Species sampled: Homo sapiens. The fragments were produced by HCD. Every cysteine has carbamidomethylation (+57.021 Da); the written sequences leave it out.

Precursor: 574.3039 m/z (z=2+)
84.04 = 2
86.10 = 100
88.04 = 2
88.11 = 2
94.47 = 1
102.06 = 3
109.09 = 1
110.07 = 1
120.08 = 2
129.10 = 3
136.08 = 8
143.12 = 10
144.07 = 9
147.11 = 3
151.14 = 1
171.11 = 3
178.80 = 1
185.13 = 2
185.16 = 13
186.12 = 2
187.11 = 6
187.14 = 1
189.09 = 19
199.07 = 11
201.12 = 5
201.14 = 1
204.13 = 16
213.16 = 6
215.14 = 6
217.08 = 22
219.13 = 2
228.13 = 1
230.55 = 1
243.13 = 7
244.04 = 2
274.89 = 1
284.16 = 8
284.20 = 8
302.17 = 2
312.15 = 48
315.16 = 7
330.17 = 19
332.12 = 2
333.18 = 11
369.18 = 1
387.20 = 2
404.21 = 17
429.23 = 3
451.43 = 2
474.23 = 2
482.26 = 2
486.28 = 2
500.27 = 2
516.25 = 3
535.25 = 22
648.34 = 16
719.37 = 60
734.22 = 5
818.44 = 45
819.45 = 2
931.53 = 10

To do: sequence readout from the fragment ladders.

The neutral mass of the precursor (m/z 574.3039, 2+) is 1146.593 Da.

y fragments, read from the C-terminus, starting with one water and one proton (19.018):
y1 147.11: +128.09 = K
y2 204.13: +57.02 = G
y3 333.18: +129.05 = E
y4 404.21: +71.03 = A
y5 535.25: +131.04 = M
y6 648.34: +113.09 = L/I
y7 719.37: +71.03 = A
y8 818.44: +99.07 = V
y9 931.53: +113.09 = L/I
What remains between the final y ion and the whole peptide (MH+)? 216.07 = possibly D + T, or E + S

The b series is read from the N-terminus and starts from a proton (1.007):
b2 217.08: +216.07 = possibly D + T, or E + S
b3 330.17: +113.09 = L/I
b4 429.23: +99.06 = V
b5 500.27: +71.04 = A

Partial sequence: [216.07]LVALMAEGK. L is written for L/I.

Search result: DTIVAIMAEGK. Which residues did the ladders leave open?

- DT: calculated 216.075, observed 216.07
Peptide mass: 1146.595 Da (calculated).

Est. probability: 0.99
Annotated peaks: y1 (147.11) | y2 (204.13) | y3 (333.18) | y4 (404.21) | y5 (535.25) | y6 (648.34) | y7 (719.37) | y8 (818.44) | y9 (931.53) | b2 (217.08) | b3 (330.17) | b4 (429.23) | b5 (500.27) | y1-H2O (129.10) | y2-H2O (186.12) | y2-NH3 (187.11) | y3-H2O (315.16) | b2-H2O (199.07) | b3-H2O (312.15) | b5-H2O (482.26) | a1 (88.04) | a2 (189.09) | a3 (302.17) | internal VA-CO (143.12) | internal VA (171.11) | internal AI (185.13) | internal IV-CO (185.16) | internal TI-CO (187.14) | internal IV (213.16) | internal TI (215.14) | internal IVA (284.20) | internal MAE (332.12) | internal AIMA (387.20) | imm E-H2O (84.04) | imm L/I (86.10) | imm E (102.06)